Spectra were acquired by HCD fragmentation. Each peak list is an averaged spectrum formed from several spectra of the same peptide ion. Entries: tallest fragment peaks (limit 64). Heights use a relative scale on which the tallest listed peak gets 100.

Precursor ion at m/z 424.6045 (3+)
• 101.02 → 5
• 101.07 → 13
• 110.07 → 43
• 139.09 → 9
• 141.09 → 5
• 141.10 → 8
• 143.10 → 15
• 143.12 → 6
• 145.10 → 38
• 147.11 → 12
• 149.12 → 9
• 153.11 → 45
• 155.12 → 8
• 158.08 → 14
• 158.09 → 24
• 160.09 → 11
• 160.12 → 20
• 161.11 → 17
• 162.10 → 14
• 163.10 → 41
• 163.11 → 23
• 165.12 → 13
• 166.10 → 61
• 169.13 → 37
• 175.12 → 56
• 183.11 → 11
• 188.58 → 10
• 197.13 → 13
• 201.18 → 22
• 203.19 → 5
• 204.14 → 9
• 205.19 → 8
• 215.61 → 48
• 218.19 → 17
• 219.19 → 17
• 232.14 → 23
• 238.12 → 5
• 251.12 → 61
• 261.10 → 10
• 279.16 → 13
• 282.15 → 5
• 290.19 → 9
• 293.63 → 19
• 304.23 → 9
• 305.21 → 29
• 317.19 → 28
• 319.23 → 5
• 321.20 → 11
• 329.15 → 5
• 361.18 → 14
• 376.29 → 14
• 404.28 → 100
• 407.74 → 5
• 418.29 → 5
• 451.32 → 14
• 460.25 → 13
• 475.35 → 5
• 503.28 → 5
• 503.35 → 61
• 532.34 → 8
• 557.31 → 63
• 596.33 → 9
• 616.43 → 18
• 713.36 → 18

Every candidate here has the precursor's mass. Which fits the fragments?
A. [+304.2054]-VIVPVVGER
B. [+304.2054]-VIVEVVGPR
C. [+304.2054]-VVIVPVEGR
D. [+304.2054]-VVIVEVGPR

Choice C ([+304.2054]-VVIVPVEGR).

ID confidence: 99%
What each peak is:
mz,ion
158.09,y1-17
175.12,y1
232.14,y2
279.16,y5(2+)
305.21,whole tag
361.18,y3
376.29,a1
404.28,b1
460.25,y4
503.35,b2
557.31,y5
616.43,b3